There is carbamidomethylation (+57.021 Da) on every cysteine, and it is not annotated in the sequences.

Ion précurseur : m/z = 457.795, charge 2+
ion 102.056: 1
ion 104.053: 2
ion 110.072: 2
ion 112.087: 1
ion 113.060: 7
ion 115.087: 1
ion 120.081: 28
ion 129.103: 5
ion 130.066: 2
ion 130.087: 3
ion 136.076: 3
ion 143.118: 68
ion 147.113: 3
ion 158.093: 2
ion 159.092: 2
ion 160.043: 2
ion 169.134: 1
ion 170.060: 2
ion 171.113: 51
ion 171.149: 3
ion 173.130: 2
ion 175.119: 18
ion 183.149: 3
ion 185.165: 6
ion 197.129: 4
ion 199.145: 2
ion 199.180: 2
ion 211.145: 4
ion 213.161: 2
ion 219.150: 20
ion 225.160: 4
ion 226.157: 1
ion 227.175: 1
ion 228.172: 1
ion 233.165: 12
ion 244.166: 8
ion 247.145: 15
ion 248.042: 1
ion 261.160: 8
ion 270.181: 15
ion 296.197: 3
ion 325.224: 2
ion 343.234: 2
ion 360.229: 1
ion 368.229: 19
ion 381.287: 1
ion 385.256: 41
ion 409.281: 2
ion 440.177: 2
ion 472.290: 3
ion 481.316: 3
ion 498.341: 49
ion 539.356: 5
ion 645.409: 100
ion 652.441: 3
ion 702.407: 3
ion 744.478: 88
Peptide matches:
* AVVFLPLR [confident, 99%]
Molecular formula: C45H75N11O9 | Calculated monoisotopic mass: 913.5749 Da | Share of listed intensity explained: 85% | Bonds covered: 5 of 7 | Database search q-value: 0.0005 | Source protein: Uncharacterized protein (Tb09.244.2780, Q38CZ3) | Species: Trypanosoma brucei
Identified fragments: 645.41 y5+; 744.48 y6+; 143.12 a2+; 171.11 b2+; 498.34 y4+; 385.26 y3+; 120.08 Imm-F; 219.15 int VF-CO; 368.23 y3-NH3+; 175.12 y1+; 247.15 int VF; 270.18 b3+; 233.17 int FL-CO; 261.16 int FL; 211.15 int LP; 171.15 int VV-CO; 183.15 int LP-CO; 481.32 y4-NH3+; 158.09 y1-NH3+; 199.15 int VV; 360.23 int VFL; 112.09 Imm-R-NH3

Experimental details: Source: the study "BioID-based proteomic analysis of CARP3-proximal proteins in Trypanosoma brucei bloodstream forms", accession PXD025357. The sample was obtained from Trypanosoma brucei. Enzyme used for proteolysis: trypsin. Data were collected on Q Exactive. Processing: isotope clusters collapsed and converted to charge 1; other peaks left as measured.